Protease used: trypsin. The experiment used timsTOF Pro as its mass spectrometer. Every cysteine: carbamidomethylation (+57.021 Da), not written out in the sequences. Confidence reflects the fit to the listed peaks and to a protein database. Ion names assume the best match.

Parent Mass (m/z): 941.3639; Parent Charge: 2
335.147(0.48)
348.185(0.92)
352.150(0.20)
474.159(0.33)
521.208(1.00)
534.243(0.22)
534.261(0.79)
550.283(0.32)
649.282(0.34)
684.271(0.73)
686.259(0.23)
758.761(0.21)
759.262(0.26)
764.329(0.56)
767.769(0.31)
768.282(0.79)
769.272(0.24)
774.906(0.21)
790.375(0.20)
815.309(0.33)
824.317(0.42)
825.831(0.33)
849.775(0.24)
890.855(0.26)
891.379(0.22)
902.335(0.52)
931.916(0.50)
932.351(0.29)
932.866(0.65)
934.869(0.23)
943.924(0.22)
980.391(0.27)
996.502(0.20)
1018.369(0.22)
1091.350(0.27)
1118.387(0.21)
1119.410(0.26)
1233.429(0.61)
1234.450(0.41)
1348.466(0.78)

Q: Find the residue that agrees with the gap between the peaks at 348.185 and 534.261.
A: The gap comes to 186.076. The residue that fits is tryptophan (W), residue mass 186.079.

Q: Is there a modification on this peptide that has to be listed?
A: No.

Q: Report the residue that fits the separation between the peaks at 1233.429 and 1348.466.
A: Difference 115.037, in line with aspartate (D) (residue mass 115.027).

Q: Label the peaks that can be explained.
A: 335.147 = y2, 348.185 = b3, 521.208 = y4, 534.261 = b4, 649.282 = b5, 684.271 = y5, 758.761 = y12-H2O^2, 759.262 = y12-NH3^2, 767.769 = y12^2, 815.309 = y6, 824.317 = y13^2, 902.335 = y7, 932.351 = parent-H2O^2, 980.391 = b8, 1233.429 = y10, 1348.466 = y11

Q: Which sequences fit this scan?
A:
1) YAIWDDTDSMYGECR [0.99]

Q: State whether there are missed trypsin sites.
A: No missed sites.

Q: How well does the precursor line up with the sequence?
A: The expected m/z is 941.3746, making the error -11.3 ppm.